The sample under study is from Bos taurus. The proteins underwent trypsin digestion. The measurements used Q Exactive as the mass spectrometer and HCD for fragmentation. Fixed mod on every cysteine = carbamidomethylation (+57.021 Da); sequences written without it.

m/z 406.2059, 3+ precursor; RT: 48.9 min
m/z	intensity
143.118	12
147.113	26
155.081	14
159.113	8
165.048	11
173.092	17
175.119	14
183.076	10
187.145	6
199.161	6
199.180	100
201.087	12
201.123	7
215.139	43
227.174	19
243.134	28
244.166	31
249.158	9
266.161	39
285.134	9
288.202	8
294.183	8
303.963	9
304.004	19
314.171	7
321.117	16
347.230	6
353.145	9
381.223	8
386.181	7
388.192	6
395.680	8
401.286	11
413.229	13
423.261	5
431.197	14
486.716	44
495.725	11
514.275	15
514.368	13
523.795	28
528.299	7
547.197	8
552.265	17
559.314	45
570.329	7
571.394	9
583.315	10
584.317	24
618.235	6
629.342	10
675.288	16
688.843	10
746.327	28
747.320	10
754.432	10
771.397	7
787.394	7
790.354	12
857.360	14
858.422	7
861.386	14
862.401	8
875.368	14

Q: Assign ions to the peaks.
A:
- y1, 175.119
- y6, 790.354
- y6++, 395.680
- y7, 861.386
- y7++, 431.197
- y8++, 495.725
- y9++, 552.265
- b2, 227.174
- y3-H2O, 386.181
- y8-H2O++, 486.716
- a2, 199.180
- internal-LEA, 314.171

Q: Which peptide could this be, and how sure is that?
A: ILEAWEANDR (0.90)